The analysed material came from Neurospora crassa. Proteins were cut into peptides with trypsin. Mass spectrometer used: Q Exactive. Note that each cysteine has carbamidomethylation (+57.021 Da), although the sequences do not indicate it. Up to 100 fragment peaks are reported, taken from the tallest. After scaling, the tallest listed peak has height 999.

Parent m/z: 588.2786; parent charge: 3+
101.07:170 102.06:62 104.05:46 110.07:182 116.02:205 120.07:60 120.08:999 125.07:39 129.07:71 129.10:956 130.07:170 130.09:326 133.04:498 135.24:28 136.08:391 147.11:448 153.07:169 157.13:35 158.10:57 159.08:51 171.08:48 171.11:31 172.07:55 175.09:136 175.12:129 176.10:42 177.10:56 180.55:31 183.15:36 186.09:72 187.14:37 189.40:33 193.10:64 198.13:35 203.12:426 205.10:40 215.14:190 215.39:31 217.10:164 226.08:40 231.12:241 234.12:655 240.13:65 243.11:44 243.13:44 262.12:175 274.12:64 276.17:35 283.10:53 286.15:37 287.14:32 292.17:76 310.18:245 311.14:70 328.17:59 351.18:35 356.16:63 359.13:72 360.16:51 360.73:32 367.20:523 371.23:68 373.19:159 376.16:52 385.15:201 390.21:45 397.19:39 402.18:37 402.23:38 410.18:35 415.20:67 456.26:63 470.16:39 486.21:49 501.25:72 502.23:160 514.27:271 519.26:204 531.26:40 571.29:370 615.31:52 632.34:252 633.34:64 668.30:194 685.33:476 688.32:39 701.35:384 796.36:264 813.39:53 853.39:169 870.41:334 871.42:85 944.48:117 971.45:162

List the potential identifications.
NFKELCTGQNGFGYK
Match probability: 99%

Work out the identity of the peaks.
y1 at 147.11 | y2 at 310.18 | y3 at 367.20 | y4 at 514.27 | y5 at 571.29 | y5 2+ at 286.15 | y6 at 685.33 | y7 at 813.39 | y8 at 870.41 | y9 at 971.45 | b2 at 262.12 | b3 at 390.21 | b4 at 519.26 | b5 at 632.34 | y1-H2O at 129.10 | y1-NH3 at 130.09 | y2-H2O at 292.17 | y6-NH3 at 668.30 | y7-NH3 at 796.36 | y8-NH3 at 853.39 | b3-NH3 at 373.19 | b4-H2O at 501.25 | b4-NH3 at 502.23 | b5-NH3 at 615.31 | a2 at 234.12 | internal TG at 159.08 | internal NG at 172.07 | internal GF-CO at 177.10 | internal GQ at 186.09 | internal GF at 205.10 | internal EL-CO at 215.14 | internal QN at 243.11 | internal EL at 243.13 | internal LC at 274.12 | internal FK at 276.17 | internal TGQ at 287.14 | internal KEL at 371.23 | internal NGFG at 376.16 | internal KELC at 531.26 | Q immonium at 101.07 | E immonium at 102.06 | F immonium at 120.08 | C(cam) immonium at 133.04 | Y immonium at 136.08

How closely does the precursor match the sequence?
Calc. m/z 588.2788, error -0.3 ppm.

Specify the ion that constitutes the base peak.
The ion F immonium gives the peak at m/z 120.08; it corresponds to the immonium ion of phenylalanine.

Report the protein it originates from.
Peptidyl-prolyl cis-trans isomerase, mitochondrial (csr-1, P10255), residues 90 to 104.